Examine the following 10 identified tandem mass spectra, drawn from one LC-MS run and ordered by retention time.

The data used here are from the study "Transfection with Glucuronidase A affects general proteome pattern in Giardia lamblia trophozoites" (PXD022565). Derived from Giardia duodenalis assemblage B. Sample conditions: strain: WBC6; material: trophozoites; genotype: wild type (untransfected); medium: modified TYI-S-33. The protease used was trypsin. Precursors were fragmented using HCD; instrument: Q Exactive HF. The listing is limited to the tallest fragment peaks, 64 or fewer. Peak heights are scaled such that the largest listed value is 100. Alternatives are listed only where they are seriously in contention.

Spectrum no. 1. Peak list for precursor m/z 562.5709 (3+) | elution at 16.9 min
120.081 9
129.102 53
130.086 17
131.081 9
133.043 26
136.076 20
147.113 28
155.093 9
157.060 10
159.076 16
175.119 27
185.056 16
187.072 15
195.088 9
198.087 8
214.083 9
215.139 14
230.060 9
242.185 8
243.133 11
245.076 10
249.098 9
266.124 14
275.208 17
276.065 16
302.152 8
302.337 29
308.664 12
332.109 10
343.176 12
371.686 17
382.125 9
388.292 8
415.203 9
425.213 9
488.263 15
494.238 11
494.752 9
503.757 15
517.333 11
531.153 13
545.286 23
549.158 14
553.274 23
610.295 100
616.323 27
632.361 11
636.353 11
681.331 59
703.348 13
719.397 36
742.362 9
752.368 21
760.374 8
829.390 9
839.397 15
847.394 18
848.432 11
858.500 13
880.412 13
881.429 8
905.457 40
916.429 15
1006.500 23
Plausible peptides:
* C[Carbamidomethyl]DESGMTGESDEIKK | 0.99
Calculated mass: 1684.6920 Da
Mass error: -0.7 ppm
Explained peaks: y1-H2O 129.102, y1-NH3 130.086, a1 133.043, y1 147.113, y2 275.208, b2 276.065, int DES 332.109, y3 388.292, y9-H2O 2+ 494.752, y9 2+ 503.757, y4 517.333, b5-H2O 531.153, b5 549.158, y5 632.361, y6 719.397, y7 848.432, y8 905.457, y9 1006.500
Likely interfering peptide: HGPPVGASGSSAAGGASYR (3+, m/z 562.60): y1 175.119, b2 195.088, y3 425.213, b5 488.263, b6 545.286, y5 553.274, y6 610.295, b7 616.323, y7 681.331, b8 703.348, y8 752.368, b9 760.374, y9 839.397

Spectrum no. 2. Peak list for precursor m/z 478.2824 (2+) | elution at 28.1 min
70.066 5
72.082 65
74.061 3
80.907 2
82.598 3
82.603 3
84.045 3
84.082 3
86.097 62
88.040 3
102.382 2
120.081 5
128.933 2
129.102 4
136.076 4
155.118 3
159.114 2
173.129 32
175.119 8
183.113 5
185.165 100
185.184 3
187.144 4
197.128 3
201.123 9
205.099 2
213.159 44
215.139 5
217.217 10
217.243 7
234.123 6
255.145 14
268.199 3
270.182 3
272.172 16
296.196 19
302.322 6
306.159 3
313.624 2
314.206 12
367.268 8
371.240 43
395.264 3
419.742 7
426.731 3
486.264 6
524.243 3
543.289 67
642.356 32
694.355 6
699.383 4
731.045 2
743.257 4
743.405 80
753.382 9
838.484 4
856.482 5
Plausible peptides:
* VLTVGDVPR | 0.99
Calculated mass: 954.5498 Da
Mass error: +0.4 ppm
Explained peaks: Imm-P 70.066, Imm-V 72.082, Imm-T 74.061, Imm-L/I 86.097, Imm-D 88.040, int TV-CO 173.129, y1 175.119, int TV-H2O 183.113, a2 185.165, int LT-CO 187.144, int VP 197.128, int TV 201.123, b2 213.159, int LT 215.139, y2-NH3 255.145, y2 272.172, b3-H2O 296.196, b3 314.206, y3 371.240, b4-H2O 395.264, y8-H2O 2+ 419.742, y4 486.264, y5 543.289, y6 642.356, y7 743.405, y8-H2O 838.484, y8 856.482

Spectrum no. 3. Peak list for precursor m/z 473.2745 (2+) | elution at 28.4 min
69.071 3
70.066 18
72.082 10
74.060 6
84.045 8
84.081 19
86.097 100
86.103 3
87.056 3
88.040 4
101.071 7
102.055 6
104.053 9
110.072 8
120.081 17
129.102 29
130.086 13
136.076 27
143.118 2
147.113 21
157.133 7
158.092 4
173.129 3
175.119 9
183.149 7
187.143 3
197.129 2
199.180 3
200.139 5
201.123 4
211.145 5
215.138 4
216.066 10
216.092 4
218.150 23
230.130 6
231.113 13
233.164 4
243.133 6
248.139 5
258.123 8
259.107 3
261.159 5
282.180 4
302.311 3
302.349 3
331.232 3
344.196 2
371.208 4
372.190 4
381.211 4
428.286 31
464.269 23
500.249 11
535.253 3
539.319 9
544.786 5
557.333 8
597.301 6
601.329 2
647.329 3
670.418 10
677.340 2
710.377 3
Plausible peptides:
* QFIEPIAK | 0.99
Calculated mass: 944.5331 Da
Mass error: +1.4 ppm
Explained peaks: Imm-P 70.066, Imm-E-H2O 84.045, Imm-K-NH3 84.081, Imm-L/I 86.097, a1 101.071, Imm-E 102.055, Imm-F 120.081, y1-H2O 129.102, y1-NH3 130.086, y1 147.113, int PI-CO 183.149, y2-H2O 200.139, y2-NH3 201.123, int PI 211.145, int IE-CO 215.138, y2 218.150, int FI-CO 233.164, int IE 243.133, a2 248.139, b2-H2O 258.123, b2-NH3 259.107, int FI 261.159, int PIA 282.180, y3 331.232, b3-H2O 371.208, b3-NH3 372.190, y4 428.286, precursor-H2O 2+ 464.269, b4-H2O 500.249, y5-H2O 539.319, y5 557.333, b5-H2O 597.301, y6 670.418, b6-H2O 710.377

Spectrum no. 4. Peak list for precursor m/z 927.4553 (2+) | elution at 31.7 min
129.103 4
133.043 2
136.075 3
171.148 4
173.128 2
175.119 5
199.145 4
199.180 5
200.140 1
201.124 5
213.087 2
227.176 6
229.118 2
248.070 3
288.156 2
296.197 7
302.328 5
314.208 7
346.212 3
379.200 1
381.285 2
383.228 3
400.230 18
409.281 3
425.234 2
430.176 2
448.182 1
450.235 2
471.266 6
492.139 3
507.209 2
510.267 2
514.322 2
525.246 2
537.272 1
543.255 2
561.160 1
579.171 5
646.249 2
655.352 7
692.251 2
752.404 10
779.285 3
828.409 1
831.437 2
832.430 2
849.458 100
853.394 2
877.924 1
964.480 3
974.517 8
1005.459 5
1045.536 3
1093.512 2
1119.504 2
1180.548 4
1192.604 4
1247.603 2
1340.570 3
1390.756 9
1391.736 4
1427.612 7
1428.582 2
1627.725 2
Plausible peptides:
* LLSLSC[Carbamidomethyl]SEDPPPSAPQR | 0.99
Calculated mass: 1852.8989 Da
Mass error: -1.5 ppm
Explained peaks: Imm-C(cam) 133.043, int LS-CO 173.128, y1 175.119, a2 199.180, int LS 201.124, int DP 213.087, b2 227.176, int SC[Carbamidomethyl] 248.070, int SLS 288.156, b3-H2O 296.197, b3 314.208, int PPPS 379.200, y3 400.230, b4-H2O 409.281, y8 2+ 425.234, int PPPSA 450.235, y4 471.266, int C[Carbamidomethyl]SED 492.139, b5 514.322, y6 655.352, y7 752.404, y8-H2O 831.437, y8-NH3 832.430, y8 849.458, y9 964.480, b9 1005.459, y10 1093.512, y11 1180.548, y12 1340.570, y13 1427.612, y15 1627.725

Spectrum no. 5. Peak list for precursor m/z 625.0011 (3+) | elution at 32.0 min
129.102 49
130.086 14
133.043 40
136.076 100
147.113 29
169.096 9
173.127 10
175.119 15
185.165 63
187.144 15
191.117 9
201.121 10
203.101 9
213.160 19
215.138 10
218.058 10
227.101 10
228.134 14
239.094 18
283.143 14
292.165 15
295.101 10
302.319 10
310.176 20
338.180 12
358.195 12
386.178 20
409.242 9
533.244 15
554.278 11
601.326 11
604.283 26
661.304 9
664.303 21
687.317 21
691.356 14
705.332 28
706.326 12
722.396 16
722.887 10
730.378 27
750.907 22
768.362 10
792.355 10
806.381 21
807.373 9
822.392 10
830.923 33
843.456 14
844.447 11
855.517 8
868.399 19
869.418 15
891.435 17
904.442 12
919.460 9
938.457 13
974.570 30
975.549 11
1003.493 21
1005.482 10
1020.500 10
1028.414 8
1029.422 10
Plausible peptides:
* VIC[Carbamidomethyl]GPDEKPQIQVVYK | 0.90
Calculated mass: 1871.9815 Da
Mass error: -0.0 ppm
Explained peaks: y1-H2O 129.102, y1-NH3 130.086, Imm-C(cam) 133.043, Imm-Y 136.076, y1 147.113, a2 185.165, b2 213.160, y2-H2O 292.165, y2 310.176, y3 409.242, y12 2+ 722.396, y13 2+ 750.907, y14 2+ 830.923, y8 974.570

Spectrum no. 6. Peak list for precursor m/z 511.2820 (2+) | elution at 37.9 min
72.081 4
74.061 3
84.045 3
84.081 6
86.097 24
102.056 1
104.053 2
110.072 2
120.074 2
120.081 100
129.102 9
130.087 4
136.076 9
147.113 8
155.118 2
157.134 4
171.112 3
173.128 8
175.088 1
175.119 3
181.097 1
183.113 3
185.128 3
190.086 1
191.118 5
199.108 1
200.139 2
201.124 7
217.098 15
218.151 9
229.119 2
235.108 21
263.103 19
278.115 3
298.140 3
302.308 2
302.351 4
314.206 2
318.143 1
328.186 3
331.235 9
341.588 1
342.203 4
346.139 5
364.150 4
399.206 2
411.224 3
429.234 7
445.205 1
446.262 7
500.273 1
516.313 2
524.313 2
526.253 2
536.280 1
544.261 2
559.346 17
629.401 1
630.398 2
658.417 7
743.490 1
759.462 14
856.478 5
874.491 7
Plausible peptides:
* FDTVLDIAK | 0.99
Calculated mass: 1020.5492 Da
Mass error: +0.3 ppm
Explained peaks: Imm-V 72.081, Imm-T 74.061, Imm-K-NH3 84.081, Imm-L/I 86.097, Imm-F 120.081, y1-H2O 129.102, y1-NH3 130.087, y1 147.113, int IA-CO 157.134, int IA 185.128, y2-H2O 200.139, y2-NH3 201.124, y2 218.151, int LD 229.119, a2 235.108, b2 263.103, y3-NH3 314.206, int VLD 328.186, y3 331.235, int LDI 342.203, b3-H2O 346.139, b3 364.150, y4-NH3 429.234, b4-H2O 445.205, y4 446.262, y5 559.346, y6 658.417, y7 759.462, y8-H2O 856.478, y8 874.491

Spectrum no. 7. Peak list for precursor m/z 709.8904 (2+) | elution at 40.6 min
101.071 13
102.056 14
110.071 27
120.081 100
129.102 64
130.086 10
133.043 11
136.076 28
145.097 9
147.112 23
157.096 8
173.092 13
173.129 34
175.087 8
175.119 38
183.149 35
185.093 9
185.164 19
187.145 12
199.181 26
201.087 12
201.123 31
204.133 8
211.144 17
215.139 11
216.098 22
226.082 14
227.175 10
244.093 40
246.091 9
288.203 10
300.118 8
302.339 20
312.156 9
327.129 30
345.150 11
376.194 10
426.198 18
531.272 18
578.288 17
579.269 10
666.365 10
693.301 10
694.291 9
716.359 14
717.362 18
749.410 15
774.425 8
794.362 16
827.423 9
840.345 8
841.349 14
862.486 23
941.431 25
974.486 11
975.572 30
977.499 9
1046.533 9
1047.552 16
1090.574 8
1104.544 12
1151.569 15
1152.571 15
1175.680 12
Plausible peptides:
* NETVLLDSSSLIK | 0.90
Calculated mass: 1417.7664 Da
Mass error: -0.1 ppm
Explained peaks: Imm-E 102.056, y1-H2O 129.102, y1-NH3 130.086, y1 147.112, a2 216.098, b2-H2O 226.082, b2 244.093, b3-H2O 327.129, b4-H2O 426.198, y7 749.410, y8 862.486, y9 975.572, y11 1175.680

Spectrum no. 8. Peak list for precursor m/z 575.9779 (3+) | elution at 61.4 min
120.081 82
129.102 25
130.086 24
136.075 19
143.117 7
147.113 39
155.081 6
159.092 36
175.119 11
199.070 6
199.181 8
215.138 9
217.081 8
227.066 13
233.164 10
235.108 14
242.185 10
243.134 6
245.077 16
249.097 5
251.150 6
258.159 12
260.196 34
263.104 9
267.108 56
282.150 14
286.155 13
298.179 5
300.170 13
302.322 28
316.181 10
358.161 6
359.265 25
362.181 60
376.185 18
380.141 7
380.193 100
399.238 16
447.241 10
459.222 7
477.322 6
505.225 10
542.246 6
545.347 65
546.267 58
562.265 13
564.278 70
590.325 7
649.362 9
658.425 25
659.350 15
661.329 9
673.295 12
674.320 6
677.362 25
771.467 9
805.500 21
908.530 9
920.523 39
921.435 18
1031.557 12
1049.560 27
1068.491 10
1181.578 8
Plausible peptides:
* HEIPSIEDFIWVLK | 0.99
Calculated mass: 1724.9138 Da
Mass error: -1.1 ppm
Explained peaks: Imm-F 120.081, y1-H2O 129.102, y1-NH3 130.086, y1 147.113, Imm-W 159.092, int EI-CO 215.138, int ED-CO 217.081, int ED-H2O 227.066, int DF-CO 235.108, y2-H2O 242.185, int EI 243.134, int ED 245.077, b2-H2O 249.097, int WV-CO 258.159, y2 260.196, int DF 263.104, b2 267.108, int WV 286.155, int IW 300.170, int IED 358.161, y3 359.265, b3-H2O 362.181, int DFI 376.185, b3 380.193, int IWV 399.238, int FIW 447.241, int IEDF 505.225, int PSIED 542.246, y4 545.347, b5-H2O 546.267, int DFIW 562.265, b5 564.278, a6 649.362, y5 658.425, b6-H2O 659.350, b6 677.362, y6 805.500, y7 920.523, b8 921.435, y8-H2O 1031.557, y8 1049.560, b9 1068.491, b10 1181.578

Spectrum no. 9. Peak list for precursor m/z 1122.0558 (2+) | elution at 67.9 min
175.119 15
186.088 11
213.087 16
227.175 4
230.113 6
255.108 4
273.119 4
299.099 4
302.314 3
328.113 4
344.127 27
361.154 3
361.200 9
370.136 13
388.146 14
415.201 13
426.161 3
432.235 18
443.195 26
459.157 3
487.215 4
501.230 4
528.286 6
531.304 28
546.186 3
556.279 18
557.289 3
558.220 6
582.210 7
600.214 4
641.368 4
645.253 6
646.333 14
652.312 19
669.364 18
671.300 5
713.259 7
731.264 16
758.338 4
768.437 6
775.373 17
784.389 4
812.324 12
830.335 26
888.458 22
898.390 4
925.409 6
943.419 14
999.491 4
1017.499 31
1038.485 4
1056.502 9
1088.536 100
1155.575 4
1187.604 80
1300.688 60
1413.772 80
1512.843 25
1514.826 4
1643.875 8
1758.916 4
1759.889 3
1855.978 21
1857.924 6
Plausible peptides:
* GGASDPDMVLLVAEIEDVAWR | 0.99
Calculated mass: 2242.0940 Da
Mass error: +1.4 ppm
Explained peaks: y1 175.119, b3 186.088, int DP 213.087, int LL 227.175, b4-H2O 255.108, b4 273.119, int DPD 328.113, int PDM 344.127, y2 361.200, b5-H2O 370.136, b5 388.146, y3 432.235, int PDMV 443.195, int DPDM 459.157, y4 531.304, int PDMVL 556.279, b7-H2O 582.210, y5 646.333, int PDMVLL 669.364, b8-H2O 713.259, b8 731.264, y6 775.373, b9-H2O 812.324, b9 830.335, y7 888.458, b10-H2O 925.409, b10 943.419, y8-H2O 999.491, y8 1017.499, b11-H2O 1038.485, b11 1056.502, y9 1088.536, b12 1155.575, y10 1187.604, y11 1300.688, y12 1413.772, y13 1512.843, y14 1643.875, y15 1758.916

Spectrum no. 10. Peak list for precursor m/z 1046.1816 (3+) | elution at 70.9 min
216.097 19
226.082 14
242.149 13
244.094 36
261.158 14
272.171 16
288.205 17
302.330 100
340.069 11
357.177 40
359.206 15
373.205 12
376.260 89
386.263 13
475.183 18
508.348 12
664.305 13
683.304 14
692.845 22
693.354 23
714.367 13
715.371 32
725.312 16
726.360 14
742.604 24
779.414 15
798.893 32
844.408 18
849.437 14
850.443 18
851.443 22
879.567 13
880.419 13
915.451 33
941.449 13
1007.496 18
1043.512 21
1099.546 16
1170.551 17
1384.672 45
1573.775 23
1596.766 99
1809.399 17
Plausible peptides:
* SVSIMEAFAAYVASLPDPLMQAEGGLESPR | 0.90
Calculated mass: 3135.5257 Da
Mass error: -0.9 ppm
Explained peaks: int EGG-H2O 226.082, int EGG 244.094, y2 272.171, int EGGL 357.177, y3 359.206, y13 2+ 692.845, y7 715.371, y15 2+ 798.893, y8 844.408, y9 915.451, b10 1007.496, y10 1043.512, b11 1170.551, y13 1384.672, y15 1596.766